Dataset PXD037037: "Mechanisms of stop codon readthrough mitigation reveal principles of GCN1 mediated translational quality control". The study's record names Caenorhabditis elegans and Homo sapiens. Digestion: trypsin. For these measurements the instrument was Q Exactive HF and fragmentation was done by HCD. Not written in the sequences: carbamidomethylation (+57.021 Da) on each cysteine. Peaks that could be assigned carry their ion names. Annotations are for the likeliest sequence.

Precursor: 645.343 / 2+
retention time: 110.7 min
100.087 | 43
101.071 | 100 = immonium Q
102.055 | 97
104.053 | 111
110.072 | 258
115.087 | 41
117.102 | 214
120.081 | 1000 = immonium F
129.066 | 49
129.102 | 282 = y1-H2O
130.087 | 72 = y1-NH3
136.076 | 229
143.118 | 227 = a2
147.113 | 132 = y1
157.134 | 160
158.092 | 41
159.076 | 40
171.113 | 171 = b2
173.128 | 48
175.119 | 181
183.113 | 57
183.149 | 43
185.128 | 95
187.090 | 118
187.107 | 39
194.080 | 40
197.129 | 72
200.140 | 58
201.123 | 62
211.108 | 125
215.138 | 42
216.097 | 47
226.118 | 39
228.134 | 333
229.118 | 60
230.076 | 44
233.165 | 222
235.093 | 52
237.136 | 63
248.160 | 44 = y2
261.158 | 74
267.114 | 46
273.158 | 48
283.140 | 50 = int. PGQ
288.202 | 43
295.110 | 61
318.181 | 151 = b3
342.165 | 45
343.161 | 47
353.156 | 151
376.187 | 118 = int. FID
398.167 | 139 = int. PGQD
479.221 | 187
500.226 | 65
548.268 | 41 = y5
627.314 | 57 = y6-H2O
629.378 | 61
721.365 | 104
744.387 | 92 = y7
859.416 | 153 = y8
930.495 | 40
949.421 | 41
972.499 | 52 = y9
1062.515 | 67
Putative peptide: GIFIDVPGQDTK
Posterior probability: 99%
Competing matches: -
From protein: Plus3 domain-containing protein (B0041.8, Q95R19) | Protein positions: 183-194 | Organism: Caenorhabditis elegans